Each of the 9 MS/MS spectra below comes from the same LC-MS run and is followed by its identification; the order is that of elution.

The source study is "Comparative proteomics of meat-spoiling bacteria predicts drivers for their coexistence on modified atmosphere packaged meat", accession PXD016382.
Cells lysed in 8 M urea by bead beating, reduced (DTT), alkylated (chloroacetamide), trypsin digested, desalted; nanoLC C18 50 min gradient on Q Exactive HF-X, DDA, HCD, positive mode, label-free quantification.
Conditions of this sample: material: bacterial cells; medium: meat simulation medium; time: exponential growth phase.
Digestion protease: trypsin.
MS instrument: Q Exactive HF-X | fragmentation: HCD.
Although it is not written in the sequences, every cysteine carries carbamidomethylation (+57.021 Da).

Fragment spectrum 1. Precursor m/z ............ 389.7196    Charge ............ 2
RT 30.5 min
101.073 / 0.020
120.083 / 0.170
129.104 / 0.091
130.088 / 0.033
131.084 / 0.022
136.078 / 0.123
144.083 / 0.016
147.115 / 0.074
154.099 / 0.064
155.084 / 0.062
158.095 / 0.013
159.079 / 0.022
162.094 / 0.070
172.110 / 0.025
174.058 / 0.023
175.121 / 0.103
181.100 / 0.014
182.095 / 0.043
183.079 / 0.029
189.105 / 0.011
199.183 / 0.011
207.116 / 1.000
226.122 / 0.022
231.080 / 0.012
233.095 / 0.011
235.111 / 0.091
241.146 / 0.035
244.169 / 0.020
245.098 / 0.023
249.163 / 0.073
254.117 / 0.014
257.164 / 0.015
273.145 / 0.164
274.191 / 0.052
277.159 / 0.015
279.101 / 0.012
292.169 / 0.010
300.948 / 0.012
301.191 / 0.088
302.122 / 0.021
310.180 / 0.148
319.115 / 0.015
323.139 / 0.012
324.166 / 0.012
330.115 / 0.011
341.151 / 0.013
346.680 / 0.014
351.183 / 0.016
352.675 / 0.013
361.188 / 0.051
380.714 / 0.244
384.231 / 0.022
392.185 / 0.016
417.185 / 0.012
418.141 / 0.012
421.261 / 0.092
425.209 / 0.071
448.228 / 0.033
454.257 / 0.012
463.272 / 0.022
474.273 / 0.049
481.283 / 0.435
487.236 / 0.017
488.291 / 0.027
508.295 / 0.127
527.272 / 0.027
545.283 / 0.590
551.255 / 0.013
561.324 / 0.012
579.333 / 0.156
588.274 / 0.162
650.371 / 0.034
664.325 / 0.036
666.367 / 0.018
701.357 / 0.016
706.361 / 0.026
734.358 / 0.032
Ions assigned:
y1: 175.12
y2: 274.19
y3: 421.26
y4: 508.30
y5: 579.33
y6: 650.37
y1-NH3: 158.10
y2-NH3: 257.16
y5-H2O: 561.32
b2-H2O: 182.10
b2-NH3: 183.08
b3-NH3: 254.12
b4-NH3: 341.15
b5-H2O: 487.24
a1: 101.07
a2: 172.11
precursor-H2O++: 380.71
imm(F): 120.08
Suggested sequence: QAASFVR
How sure: very strong
Intensity explained: 22%
Taxon: Carnobacterium maltaromaticum

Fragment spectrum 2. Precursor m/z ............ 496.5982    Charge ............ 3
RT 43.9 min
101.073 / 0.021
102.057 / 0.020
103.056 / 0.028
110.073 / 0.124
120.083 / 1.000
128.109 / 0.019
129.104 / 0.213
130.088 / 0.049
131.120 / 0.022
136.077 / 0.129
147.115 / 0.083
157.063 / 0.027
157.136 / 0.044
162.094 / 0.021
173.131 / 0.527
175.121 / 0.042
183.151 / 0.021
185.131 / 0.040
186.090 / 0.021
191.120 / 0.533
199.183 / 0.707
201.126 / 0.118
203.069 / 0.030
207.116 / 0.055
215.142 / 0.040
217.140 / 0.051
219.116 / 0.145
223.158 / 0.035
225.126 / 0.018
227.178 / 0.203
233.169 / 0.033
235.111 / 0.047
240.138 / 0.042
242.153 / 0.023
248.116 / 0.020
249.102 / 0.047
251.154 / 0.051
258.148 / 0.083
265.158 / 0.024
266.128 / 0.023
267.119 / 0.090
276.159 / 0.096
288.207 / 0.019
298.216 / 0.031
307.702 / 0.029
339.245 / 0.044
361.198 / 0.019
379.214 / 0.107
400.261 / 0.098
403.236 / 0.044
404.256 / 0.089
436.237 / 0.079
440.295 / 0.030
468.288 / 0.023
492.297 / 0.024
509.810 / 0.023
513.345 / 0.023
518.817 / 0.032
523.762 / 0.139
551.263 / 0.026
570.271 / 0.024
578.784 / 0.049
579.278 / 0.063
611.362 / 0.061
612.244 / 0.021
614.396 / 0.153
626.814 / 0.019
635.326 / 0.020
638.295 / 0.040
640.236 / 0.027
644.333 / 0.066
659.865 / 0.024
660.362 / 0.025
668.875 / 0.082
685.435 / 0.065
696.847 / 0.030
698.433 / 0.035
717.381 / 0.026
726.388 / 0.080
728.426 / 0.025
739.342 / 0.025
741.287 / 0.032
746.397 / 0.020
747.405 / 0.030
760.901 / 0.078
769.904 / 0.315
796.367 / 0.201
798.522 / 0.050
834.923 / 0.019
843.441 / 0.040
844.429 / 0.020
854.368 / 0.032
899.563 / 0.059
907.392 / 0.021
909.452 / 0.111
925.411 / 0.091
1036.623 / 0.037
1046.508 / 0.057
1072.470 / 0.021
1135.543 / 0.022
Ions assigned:
y1: 175.12
y3: 436.24
y4: 551.26
y5: 638.30
y6: 739.34
y7: 796.37
y8: 909.45
y9: 1046.51
y9++: 523.76
y11++: 644.33
b2: 201.13
y10-H2O++: 578.78
y10-NH3++: 579.28
y11-H2O++: 635.33
a2: 173.13
internal IQH: 379.21
internal LIQH: 492.30
imm(Q): 101.07
imm(H): 110.07
imm(F): 120.08
Suggested sequence: SLIQHLGTSDFNR
How sure: very strong
Intensity explained: 35%
Taxon: Carnobacterium maltaromaticum
Likely co-fragmented peptide: LIAFSDDGQHTLAPIKEK [z=4] - y1 147.12, b2 227.18, y2 276.16, b3 298.22, y3 404.26, y5 614.40, y6 685.44, y7 798.52, y8 899.56, y9 1036.62

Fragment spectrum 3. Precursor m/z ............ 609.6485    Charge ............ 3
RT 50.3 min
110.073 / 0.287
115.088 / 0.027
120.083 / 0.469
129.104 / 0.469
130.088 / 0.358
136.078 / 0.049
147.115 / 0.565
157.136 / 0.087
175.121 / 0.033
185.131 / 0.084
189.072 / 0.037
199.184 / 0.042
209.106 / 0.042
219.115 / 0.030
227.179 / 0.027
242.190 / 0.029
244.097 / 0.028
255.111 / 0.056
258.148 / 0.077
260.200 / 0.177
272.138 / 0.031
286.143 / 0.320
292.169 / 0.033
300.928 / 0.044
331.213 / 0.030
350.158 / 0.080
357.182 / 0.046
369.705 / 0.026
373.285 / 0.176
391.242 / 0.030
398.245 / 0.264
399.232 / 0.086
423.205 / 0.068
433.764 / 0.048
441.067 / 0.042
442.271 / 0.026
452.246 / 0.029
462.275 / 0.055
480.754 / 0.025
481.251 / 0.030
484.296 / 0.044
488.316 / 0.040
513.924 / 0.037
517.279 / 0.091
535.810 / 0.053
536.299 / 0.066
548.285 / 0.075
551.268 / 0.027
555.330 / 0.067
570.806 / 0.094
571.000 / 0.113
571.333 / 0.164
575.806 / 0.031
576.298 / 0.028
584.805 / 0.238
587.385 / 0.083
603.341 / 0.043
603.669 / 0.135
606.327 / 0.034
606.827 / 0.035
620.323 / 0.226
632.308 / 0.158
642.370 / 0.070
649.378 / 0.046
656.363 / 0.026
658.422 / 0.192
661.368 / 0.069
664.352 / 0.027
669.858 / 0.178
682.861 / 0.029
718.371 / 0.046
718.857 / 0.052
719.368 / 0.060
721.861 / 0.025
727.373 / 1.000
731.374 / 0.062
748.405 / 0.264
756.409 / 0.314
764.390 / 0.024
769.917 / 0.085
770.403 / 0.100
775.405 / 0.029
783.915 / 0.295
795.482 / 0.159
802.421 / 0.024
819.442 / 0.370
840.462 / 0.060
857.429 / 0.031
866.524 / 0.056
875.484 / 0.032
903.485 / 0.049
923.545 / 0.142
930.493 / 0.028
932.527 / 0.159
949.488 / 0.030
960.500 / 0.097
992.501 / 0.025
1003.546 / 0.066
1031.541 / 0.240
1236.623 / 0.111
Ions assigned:
y1: 175.12
y3: 331.21
y5: 517.28
y6: 632.31
y7: 731.37
y9: 992.50
y11: 1236.62
y12++: 682.86
y13++: 764.39
y15++: 857.43
b2: 185.13
b8: 949.49
a2: 157.14
imm(F): 120.08
imm(Y): 136.08
Suggested sequence: IADYKPFNFVDGEGVR
How sure: strong
Intensity explained: 12%
Likely co-fragmented peptide: DRVLASNFGAHAVDLLK [z=3] - y1 147.12, y2 260.20, b2 272.14, y3 373.29, b4 484.30, y4 488.32, b5 555.33, y5 587.39, b6 642.37, y6 658.42, b7 756.41, y7 795.48, y8 866.52, b8 903.49, y9 923.55, b9 960.50, b10 1031.54

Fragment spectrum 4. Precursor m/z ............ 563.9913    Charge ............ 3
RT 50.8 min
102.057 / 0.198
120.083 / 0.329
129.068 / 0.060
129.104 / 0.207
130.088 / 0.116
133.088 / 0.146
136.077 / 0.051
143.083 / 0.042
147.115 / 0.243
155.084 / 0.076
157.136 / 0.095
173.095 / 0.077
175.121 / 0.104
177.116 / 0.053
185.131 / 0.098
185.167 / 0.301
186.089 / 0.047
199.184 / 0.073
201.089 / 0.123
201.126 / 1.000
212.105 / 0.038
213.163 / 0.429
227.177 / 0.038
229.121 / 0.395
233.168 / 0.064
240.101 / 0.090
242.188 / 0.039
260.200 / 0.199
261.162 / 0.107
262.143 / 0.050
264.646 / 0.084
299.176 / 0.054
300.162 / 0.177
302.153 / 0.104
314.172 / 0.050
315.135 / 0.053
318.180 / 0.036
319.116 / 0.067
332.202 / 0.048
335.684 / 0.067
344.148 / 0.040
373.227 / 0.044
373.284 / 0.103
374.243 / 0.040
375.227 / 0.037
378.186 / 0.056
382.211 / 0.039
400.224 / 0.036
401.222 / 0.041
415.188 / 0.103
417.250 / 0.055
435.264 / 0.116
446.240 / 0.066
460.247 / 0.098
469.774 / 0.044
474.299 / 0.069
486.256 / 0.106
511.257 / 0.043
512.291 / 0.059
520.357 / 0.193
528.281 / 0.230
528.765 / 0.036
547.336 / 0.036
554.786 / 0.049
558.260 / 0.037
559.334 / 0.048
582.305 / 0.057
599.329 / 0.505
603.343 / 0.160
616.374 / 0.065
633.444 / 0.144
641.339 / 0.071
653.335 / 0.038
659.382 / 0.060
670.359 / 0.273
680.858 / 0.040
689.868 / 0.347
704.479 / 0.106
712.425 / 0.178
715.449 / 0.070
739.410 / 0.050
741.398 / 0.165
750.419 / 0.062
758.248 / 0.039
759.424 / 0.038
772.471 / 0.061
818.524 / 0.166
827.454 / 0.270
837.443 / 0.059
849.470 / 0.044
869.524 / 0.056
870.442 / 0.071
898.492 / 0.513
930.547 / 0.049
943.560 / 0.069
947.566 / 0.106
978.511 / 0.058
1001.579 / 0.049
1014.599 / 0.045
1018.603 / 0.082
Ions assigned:
y1: 147.12
y2: 262.14
y3: 375.23
y4: 512.29
y7: 849.47
y8: 978.51
y11++: 641.34
y12++: 689.87
y12+++: 460.25
y13++: 739.41
b2: 213.16
y1-H2O: 129.10
y1-NH3: 130.09
y12-H2O++: 680.86
a2: 185.17
imm(E): 102.06
imm(F): 120.08
Suggested sequence: VLVPGFVESHIHLDK
How sure: very strong
Intensity explained: 23%
Taxon: Carnobacterium maltaromaticum

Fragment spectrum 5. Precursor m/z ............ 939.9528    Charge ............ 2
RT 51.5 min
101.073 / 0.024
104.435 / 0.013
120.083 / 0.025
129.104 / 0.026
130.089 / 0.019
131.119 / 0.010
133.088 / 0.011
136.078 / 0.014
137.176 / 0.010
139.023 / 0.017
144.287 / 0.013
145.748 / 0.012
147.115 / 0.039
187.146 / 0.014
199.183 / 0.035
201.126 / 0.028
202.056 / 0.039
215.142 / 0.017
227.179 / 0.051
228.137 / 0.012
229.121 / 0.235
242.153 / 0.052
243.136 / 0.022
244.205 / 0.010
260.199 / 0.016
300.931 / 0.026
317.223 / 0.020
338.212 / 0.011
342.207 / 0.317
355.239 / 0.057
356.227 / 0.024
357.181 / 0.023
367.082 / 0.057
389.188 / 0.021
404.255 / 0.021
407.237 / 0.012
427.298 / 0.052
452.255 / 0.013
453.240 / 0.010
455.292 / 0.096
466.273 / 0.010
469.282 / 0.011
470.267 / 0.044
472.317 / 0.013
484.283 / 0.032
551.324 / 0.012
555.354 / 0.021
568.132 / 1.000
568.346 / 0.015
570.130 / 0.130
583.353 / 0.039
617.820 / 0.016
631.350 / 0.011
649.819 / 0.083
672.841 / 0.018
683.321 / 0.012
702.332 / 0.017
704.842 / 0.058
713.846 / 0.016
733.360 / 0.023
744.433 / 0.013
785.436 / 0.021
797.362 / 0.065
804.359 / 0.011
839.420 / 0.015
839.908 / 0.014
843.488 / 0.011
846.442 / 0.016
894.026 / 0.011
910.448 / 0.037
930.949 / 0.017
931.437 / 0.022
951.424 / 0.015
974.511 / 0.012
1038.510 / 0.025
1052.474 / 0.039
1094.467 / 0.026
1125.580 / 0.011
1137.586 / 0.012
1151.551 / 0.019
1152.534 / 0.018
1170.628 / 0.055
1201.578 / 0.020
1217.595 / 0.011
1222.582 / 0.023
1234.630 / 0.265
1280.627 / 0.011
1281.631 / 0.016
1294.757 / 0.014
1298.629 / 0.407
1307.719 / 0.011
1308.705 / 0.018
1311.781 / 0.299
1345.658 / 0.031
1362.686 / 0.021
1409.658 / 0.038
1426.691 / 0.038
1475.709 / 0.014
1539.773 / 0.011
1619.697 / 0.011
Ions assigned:
y1: 147.12
y2: 260.20
y3: 317.22
y4: 404.26
y5: 551.32
y7: 785.44
b6: 702.33
b9: 1094.47
b14: 1619.70
y1-H2O: 129.10
y1-NH3: 130.09
precursor-H2O++: 930.95
precursor-NH3++: 931.44
imm(F): 120.08
imm(Y): 136.08
Suggested sequence: GMIREDNYDFSFSGLK
How sure: strong
Intensity explained: 6%
Taxon: Carnobacterium maltaromaticum
Likely co-fragmented peptide: TLEEGQAVTFDVEDGNR [z=2] - b2 215.14, y7 804.36, y8 951.42, y9 1052.47, y10 1151.55, y11 1222.58

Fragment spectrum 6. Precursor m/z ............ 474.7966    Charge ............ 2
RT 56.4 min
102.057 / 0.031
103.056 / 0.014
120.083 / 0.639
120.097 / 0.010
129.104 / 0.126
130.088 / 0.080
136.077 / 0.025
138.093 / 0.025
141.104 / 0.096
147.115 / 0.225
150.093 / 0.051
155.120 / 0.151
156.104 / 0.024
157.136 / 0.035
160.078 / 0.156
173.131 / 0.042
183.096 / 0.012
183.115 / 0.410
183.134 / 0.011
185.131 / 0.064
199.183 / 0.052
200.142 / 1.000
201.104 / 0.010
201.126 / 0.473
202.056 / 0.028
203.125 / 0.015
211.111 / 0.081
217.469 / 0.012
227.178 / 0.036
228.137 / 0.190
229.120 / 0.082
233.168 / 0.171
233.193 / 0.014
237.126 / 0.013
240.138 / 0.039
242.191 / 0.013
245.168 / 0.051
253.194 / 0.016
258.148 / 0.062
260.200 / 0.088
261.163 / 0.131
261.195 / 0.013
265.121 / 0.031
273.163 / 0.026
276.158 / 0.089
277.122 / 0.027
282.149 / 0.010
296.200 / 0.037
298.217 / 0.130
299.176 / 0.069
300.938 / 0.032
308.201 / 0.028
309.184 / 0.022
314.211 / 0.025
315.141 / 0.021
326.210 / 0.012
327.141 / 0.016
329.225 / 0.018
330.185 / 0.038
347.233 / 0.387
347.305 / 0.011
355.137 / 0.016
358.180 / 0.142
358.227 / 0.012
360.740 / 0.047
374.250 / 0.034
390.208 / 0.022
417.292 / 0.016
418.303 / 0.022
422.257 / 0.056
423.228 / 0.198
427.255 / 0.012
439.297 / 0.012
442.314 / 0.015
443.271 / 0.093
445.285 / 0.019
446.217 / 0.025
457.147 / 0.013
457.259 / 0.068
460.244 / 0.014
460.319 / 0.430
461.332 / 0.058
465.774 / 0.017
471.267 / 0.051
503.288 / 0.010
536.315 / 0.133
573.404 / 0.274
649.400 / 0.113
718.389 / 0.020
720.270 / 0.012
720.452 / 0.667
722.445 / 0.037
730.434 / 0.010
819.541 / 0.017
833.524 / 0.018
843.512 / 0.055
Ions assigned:
y1: 147.12
y2: 260.20
y3: 347.23
y4: 460.32
y5: 573.40
y6++: 360.74
y7: 819.54
b2: 229.12
y1-H2O: 129.10
y1-NH3: 130.09
y2-H2O: 242.19
y3-H2O: 329.23
b2-H2O: 211.11
b3-H2O: 358.18
b4-H2O: 471.27
a1: 102.06
a2: 201.13
internal LI-CO: 199.18
internal LI: 227.18
internal FL-CO: 233.17
internal FL: 261.16
internal LIS-H2O: 296.20
internal LIS: 314.21
internal FLI: 374.25
imm(F): 120.08
Suggested sequence: EVFLISLK
How sure: very strong
Intensity explained: 43%
Likely co-fragmented peptide: NIALLFEK [z=2] - b2 228.14, y2 276.16, b3 299.18, y3 423.23, y4 536.32, y5 649.40, y7 833.52

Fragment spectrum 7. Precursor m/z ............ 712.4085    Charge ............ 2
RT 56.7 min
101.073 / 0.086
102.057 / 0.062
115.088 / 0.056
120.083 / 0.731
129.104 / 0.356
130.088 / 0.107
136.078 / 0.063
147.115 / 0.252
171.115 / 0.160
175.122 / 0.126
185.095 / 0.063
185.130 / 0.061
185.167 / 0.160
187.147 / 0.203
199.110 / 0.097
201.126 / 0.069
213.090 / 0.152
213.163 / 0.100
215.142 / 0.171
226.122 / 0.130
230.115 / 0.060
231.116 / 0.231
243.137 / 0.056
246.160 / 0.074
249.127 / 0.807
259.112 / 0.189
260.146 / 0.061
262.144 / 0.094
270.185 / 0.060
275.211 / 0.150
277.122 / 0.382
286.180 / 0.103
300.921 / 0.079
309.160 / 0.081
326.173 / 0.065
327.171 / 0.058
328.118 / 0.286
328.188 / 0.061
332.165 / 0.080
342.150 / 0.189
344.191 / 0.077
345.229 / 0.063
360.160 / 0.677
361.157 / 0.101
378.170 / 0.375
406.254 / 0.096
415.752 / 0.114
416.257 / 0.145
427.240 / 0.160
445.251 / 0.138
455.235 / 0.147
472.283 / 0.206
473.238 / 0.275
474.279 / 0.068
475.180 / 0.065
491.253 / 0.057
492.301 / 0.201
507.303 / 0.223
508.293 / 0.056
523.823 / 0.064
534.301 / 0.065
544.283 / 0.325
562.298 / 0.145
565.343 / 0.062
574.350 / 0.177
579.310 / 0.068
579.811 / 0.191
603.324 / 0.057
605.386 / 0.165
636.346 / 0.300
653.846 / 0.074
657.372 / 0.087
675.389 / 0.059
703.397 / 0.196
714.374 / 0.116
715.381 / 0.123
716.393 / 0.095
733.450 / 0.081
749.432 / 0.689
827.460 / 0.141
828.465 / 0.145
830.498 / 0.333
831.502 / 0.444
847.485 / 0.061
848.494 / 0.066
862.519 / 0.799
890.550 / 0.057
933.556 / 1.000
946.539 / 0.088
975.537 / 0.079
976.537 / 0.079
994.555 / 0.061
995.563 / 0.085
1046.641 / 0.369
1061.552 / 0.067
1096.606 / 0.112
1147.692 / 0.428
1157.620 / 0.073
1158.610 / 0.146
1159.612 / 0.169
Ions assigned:
y1: 147.12
y2: 275.21
y3: 406.25
y4: 507.30
y5: 636.35
y6: 749.43
y7: 862.52
y8: 933.56
y9: 1046.64
y9++: 523.82
y10: 1147.69
y10++: 574.35
b2: 277.12
b3: 378.17
b4: 491.25
b5: 562.30
y1-H2O: 129.10
y1-NH3: 130.09
y10-H2O++: 565.34
b2-H2O: 259.11
b3-H2O: 360.16
b5-H2O: 544.28
b6-H2O: 657.37
a1: 102.06
a2: 249.13
a5: 534.30
precursor-H2O++: 703.40
internal LA: 185.13
internal TL-CO: 187.15
internal TL: 215.14
internal LE: 243.14
internal MK: 260.15
internal TLA: 286.18
imm(F): 120.08
Suggested sequence: EFTLAILETMKK
How sure: very strong
Intensity explained: 56%
Taxon: Carnobacterium maltaromaticum

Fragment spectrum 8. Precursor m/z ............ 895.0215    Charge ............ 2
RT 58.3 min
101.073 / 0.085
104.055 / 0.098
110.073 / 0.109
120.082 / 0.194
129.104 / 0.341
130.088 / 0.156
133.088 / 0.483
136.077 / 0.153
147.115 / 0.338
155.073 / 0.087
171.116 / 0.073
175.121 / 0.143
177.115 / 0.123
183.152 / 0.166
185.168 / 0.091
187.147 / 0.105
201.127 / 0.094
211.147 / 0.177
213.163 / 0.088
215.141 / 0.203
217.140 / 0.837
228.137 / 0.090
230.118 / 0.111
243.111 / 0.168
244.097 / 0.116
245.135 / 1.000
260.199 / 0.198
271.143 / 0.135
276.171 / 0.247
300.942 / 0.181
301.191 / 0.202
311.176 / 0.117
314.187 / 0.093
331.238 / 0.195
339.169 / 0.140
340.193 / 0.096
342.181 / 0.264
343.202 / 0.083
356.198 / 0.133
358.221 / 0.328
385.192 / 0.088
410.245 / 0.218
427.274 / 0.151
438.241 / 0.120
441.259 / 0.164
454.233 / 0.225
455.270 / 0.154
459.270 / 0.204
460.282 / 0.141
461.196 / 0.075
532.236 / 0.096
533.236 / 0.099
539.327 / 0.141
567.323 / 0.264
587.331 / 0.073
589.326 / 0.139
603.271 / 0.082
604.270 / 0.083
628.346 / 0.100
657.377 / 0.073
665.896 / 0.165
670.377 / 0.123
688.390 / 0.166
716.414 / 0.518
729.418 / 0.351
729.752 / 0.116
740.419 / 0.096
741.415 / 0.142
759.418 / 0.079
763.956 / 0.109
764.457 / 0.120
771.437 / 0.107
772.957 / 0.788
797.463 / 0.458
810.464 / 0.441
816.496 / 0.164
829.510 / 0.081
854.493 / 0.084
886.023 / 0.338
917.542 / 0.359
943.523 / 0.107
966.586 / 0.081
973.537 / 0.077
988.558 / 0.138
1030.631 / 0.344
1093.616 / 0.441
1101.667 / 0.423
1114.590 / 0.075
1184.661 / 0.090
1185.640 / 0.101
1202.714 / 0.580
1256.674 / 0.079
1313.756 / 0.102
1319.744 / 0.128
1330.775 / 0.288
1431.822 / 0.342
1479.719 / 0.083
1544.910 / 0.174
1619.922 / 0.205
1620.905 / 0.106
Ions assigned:
y1: 147.12
y2: 260.20
y3: 331.24
y4: 460.28
y5: 589.33
y6: 688.39
y7: 816.50
y8: 917.54
y9: 1030.63
y10: 1101.67
y11: 1202.71
y12: 1330.78
y12++: 665.90
y13: 1431.82
y13++: 716.41
y14: 1544.91
y14++: 772.96
y15++: 829.51
b2: 245.14
b3: 358.22
b4: 459.27
b5: 587.33
b7: 759.42
y1-H2O: 129.10
y1-NH3: 130.09
y12-NH3: 1313.76
y12-NH3++: 657.38
y14-H2O++: 763.96
b4-H2O: 441.26
b8-H2O: 854.49
a2: 217.14
precursor-H2O++: 886.02
internal LT-CO: 187.15
internal LT: 215.14
internal TQ: 230.12
internal LTQ: 343.20
imm(Q): 101.07
imm(M): 104.06
y14-H2O++ iso1: 764.46
Suggested sequence: MILTQTALTKVEEALK
How sure: very strong
Intensity explained: 52%
Taxon: Carnobacterium maltaromaticum

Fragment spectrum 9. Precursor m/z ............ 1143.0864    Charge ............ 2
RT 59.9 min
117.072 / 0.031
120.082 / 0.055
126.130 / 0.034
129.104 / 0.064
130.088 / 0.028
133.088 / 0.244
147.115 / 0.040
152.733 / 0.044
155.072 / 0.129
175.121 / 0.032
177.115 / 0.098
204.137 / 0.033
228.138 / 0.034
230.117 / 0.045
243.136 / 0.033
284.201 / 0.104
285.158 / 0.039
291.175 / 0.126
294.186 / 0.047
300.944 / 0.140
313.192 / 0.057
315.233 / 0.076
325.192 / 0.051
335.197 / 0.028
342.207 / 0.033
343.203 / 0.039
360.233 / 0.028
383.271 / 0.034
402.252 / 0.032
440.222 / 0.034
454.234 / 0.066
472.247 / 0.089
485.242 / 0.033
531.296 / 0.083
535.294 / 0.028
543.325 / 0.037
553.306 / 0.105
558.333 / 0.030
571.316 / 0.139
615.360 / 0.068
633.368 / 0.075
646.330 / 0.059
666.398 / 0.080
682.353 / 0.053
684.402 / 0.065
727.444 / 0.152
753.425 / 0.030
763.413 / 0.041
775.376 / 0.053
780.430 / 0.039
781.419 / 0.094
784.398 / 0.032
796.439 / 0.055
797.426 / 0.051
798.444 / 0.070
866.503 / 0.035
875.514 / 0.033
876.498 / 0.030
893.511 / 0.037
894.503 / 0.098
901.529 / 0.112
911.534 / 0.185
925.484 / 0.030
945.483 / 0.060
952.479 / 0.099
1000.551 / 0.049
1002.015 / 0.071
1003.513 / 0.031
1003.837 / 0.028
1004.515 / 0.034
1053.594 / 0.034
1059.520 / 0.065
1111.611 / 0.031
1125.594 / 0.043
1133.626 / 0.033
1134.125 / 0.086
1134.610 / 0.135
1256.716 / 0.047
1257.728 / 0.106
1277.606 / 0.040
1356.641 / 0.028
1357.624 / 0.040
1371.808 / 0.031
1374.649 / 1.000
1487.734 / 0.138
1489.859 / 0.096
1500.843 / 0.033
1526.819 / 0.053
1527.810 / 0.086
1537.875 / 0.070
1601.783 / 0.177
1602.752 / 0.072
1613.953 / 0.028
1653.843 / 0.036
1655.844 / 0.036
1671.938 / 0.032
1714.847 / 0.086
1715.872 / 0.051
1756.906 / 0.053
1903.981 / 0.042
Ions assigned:
y1: 175.12
y3: 402.25
y4: 531.30
y5: 646.33
y6: 775.38
y8: 945.48
y9: 1059.52
y11: 1277.61
y12: 1374.65
y13: 1487.73
y14: 1601.78
b3: 230.12
b4: 343.20
b5: 472.25
b6: 571.32
b7: 684.40
b8: 798.44
b9: 911.53
y12-H2O: 1356.64
y12-NH3: 1357.62
b4-H2O: 325.19
b5-H2O: 454.23
b6-H2O: 553.31
b7-H2O: 666.40
b8-H2O: 780.43
b8-NH3: 781.42
b9-NH3: 894.50
a6: 543.33
internal NGI: 285.16
internal LEV: 342.21
Suggested sequence: GATLEVLNLPSMNGIEDENLR
How sure: strong
Intensity explained: 43%
Taxon: Carnobacterium maltaromaticum
Likely co-fragmented peptide: LGIVFTDTDSALKEYPELFK [z=2] - y1 147.12, b3 284.20, y2 294.19, b4 383.27, y5 633.37, y6 796.44, y7 925.48, y14 1655.84